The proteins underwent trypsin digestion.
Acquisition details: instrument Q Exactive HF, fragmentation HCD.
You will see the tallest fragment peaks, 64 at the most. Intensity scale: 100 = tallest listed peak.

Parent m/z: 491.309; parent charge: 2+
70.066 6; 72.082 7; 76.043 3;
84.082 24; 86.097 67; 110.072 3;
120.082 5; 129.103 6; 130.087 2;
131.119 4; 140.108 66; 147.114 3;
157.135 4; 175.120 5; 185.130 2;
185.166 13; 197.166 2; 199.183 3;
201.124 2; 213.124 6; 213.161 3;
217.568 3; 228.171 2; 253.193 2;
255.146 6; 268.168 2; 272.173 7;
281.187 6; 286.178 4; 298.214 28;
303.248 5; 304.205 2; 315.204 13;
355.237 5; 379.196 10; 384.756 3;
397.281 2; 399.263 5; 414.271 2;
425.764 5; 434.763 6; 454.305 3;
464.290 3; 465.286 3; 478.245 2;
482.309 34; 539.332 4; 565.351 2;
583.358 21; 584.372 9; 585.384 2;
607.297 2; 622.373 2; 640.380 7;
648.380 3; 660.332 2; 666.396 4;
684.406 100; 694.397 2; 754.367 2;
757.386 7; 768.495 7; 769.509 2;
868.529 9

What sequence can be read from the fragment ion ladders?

The neutral mass calculated from the precursor m/z 491.309 and charge 2+ is 980.603 Da.

y ions, from the C-terminus, starting at water plus a proton (19.018):
y1 175.120: +156.102 = R
y2 272.173: +97.053 = P
y4 482.309: +210.136 = a gap that fits L/I + P (order open)
y5 583.358: +101.049 = T
y6 684.406: +101.048 = T
y ion 868.529: +184.123 = a gap that fits A + L/I (order open)
Delta mass, final y ion to intact peptide (MH+): 113.08 = L/I

b ladder, read from the N-terminal end, beginning with a proton (1.007):
b ion 298.214: +297.207 = a stretch that the mass alone does not identify
b ion 399.263: +101.049 = T

The steps fix L[gap 184.123]TT[gap 210.136]PR, where a mass stands for residues that they leave open. Read L as L or I.

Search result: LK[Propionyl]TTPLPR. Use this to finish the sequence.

K[Propionyl] weighs 184.121, for the gap of 184.123.
PL weighs 210.137, for the gap of 210.136.
Whole peptide: calculated 980.602 Da, measured 980.603.

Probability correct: 90%
Ion assignments: 175.12 y1, 272.17 y2, 482.31 y4, 583.36 y5, 684.41 y6, 868.53 y7, 434.76 y7 2+, 298.21 b2, 399.26 b3, 255.15 y2-NH3, 465.29 y4-NH3, 565.35 y5-H2O, 666.40 y6-H2O, 425.76 y7-H2O 2+, 281.19 b2-NH3, 268.17 int K[Propionyl]T-H2O, 286.18 int K[Propionyl]T, 70.07 P immonium, 86.10 L/I immonium